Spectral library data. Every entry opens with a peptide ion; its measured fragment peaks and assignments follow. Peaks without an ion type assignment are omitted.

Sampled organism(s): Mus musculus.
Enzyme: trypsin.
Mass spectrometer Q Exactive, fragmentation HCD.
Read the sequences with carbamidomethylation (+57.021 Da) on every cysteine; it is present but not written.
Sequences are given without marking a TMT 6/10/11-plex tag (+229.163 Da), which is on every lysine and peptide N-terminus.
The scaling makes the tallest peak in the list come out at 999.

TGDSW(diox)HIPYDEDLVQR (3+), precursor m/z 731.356
- [110.072,999] = imm. H
- [808.368,503] = b5
- [503.267,305] = b3
- [1134.544,234] = y9
- [515.330,205] = y4
- [780.373,190] = a5
- [230.170,175] = intact tag
- [175.119,139] = y1
- [136.076,120] = imm. Y
- [473.217,114] = b6++
- [759.399,99] = y6
- [945.426,79] = b6
- [917.432,74] = a6
- [874.427,70] = y7
- [590.297,65] = b4
- [1037.489,47] = y8
- [790.359,45] = b5-H2O
- [376.151,45] = int(PYD)
- [620.220,44] = int(PYDED)
- [630.358,43] = y5
- [331.218,36] = b1
- [286.152,30] = y2-NH3
Conf.: very likely

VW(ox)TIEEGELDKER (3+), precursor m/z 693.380
- [230.171,999] = intact tag
- [175.119,394] = y1
- [331.214,352] = y3++
- [329.239,314] = b1
- [301.244,274] = a1
- [632.361,224] = b3
- [531.314,182] = b2
- [538.302,149] = y7++
- [661.420,138] = y3
- [445.269,130] = y5++
- [874.489,113] = b5
- [487.307,105] = int(KE)
- [866.944,77] = y12-H2O++ 13C
- [745.446,74] = b4
- [602.823,73] = y8++
- [102.056,70] = imm. E
- [158.093,60] = y1-NH3
- [1075.598,58] = y7
- [866.442,54] = y12-H2O++
- [614.352,53] = b3-H2O
- [112.087,51] = imm. R-NH3
- [1333.681,43] = y9
Conf.: very likely